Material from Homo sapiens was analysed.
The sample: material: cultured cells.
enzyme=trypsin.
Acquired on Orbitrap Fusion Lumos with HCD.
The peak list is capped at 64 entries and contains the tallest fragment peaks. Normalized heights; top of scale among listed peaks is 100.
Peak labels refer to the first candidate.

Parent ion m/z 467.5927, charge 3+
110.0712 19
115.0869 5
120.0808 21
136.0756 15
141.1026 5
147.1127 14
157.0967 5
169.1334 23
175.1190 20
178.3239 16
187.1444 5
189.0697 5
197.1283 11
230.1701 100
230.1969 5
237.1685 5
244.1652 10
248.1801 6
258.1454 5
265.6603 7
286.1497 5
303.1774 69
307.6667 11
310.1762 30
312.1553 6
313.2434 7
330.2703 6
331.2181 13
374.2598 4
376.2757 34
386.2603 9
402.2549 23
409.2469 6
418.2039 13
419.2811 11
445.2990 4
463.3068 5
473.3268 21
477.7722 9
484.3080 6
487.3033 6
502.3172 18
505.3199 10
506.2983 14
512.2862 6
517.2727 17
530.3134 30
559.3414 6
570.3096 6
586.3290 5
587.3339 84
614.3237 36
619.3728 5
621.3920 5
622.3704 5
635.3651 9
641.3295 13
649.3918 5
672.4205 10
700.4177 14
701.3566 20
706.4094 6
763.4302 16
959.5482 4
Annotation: internal-PV-CO 169.13 | y1 175.12 | internal-PV 197.13 | cleaved tag 230.17 | internal-GLS 258.15 | y2-NH3 286.15 | y2 303.18 | y5++ 307.67 | internal-PVD 312.16 | b1 331.22 | a2 374.26 | b2 402.25 | y3 418.20 | a3 502.32 | y4 517.27 | b3 530.31 | a4 559.34 | b4-NH3 570.31 | b4 587.33 | y5 614.32 | a5 672.42 | b5 700.42 | y6 701.36
Call: (tmt)-TAQGLSPVDQR
Certainty: 0.99
Close rivals: nothing close
PTMs: a TMT 6/10/11-plex tag on the N-terminus
Mass error: -4.2 ppm
Intensity explained: 58%
Bond coverage: 10 of 10
Source protein: E3 ubiquitin-protein ligase TRIM33 (TRIM33, Q9UPN9)
Protein positions: 954-964
Order taken from the database: none